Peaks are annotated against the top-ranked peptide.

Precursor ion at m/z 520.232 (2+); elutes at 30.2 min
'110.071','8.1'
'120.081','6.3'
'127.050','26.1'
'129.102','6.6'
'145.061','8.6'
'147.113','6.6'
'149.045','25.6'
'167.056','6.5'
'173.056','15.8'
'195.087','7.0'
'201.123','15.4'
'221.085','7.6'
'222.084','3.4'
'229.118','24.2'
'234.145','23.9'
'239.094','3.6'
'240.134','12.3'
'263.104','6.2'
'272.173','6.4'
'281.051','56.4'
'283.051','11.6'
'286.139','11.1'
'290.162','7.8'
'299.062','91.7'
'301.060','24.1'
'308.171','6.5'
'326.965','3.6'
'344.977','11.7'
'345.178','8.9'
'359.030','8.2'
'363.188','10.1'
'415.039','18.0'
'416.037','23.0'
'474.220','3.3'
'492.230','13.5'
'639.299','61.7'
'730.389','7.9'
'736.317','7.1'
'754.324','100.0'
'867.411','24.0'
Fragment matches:
* 120.081 = imm. F
* 129.102 = y1-18
* 145.061 = a2
* 147.113 = y1
* 173.056 = b2
* 201.123 = int N(+0.98)I-28
* 229.118 = int N(+0.98)I
* 234.145 = y2
* 263.104 = int DF
* 286.139 = b3
* 345.178 = y3-18
* 363.188 = y3
* 474.220 = y4-18
* 492.230 = y4
* 639.299 = y5
* 736.317 = y6-18
* 754.324 = y6
* 867.411 = y7
Matches:
- GN(+0.98)IDFEESK (prob. 0.99)
PTMs: deamidation on N2; Monoisotopic mass: 1038.4506 Da; Protein: Protocadherin alpha-3 (PCDHA3, Q9Y5H8); Residues: 306-314; Precursor neutral mass: 1038.449 Da

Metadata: The sample was obtained from Homo sapiens. The proteins were cleaved with trypsin. Acquired with HCD fragmentation.